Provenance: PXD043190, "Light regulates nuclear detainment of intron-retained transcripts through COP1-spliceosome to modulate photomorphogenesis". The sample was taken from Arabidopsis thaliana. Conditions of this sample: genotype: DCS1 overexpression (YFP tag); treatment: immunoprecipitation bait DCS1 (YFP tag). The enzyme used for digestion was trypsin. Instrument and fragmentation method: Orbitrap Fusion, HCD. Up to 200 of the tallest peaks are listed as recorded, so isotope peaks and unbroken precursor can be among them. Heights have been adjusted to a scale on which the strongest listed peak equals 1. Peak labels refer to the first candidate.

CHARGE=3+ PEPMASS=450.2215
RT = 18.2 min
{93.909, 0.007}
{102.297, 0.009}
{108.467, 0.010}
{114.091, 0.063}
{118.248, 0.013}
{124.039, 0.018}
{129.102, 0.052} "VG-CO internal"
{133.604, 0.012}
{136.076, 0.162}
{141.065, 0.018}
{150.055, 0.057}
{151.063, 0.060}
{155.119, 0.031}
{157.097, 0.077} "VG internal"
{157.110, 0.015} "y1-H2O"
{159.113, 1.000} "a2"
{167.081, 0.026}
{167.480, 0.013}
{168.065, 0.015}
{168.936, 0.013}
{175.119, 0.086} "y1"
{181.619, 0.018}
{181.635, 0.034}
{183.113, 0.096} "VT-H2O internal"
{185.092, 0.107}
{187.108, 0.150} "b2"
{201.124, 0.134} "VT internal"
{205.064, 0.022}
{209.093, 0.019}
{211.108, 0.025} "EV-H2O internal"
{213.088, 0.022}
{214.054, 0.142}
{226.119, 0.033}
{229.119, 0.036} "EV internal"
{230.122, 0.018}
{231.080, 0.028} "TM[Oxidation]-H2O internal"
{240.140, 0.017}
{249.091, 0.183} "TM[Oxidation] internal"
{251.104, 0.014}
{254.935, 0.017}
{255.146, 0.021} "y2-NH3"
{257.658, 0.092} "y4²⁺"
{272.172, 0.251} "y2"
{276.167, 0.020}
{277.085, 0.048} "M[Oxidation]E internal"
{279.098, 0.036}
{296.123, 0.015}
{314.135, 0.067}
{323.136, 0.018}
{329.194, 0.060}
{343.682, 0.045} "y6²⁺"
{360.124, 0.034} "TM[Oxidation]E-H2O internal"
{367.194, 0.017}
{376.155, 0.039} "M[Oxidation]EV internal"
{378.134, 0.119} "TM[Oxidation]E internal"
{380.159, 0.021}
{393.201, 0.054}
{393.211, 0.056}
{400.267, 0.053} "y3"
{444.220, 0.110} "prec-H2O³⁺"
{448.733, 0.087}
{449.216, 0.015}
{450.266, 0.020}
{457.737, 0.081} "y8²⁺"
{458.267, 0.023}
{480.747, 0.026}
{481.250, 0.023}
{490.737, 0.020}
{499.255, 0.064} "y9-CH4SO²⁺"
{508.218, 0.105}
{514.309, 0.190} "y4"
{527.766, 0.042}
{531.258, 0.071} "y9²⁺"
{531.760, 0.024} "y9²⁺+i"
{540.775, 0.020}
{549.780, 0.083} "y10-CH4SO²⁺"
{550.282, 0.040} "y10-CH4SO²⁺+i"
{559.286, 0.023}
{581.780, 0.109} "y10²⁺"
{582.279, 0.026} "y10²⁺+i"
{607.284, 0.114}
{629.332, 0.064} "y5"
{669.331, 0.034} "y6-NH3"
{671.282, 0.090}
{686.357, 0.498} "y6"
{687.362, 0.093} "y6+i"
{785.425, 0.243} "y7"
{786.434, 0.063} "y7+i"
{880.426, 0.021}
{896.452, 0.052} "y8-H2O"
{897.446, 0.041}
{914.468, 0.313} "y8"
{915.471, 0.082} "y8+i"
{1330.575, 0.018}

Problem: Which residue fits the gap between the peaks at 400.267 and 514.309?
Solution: They sit 114.042 apart, and that matches asparagine (N) (residue mass 114.043).

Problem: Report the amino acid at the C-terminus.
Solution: Arginine, written R.

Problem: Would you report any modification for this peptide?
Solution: Yes, the following: oxidation on M4.

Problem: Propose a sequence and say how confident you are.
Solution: SVTM[Oxidation]EVGDNKPR, 0.99

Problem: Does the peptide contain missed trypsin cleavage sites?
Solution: No, none.

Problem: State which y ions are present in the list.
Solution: y1, y2, y3, y4, y5, y6, y7, y8, y9 and y10.

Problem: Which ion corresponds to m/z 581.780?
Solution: m/z 581.780 is y10²⁺: the last 10 residues (TMEVGDNKPR), charge 2+.

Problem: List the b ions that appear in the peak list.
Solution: b2.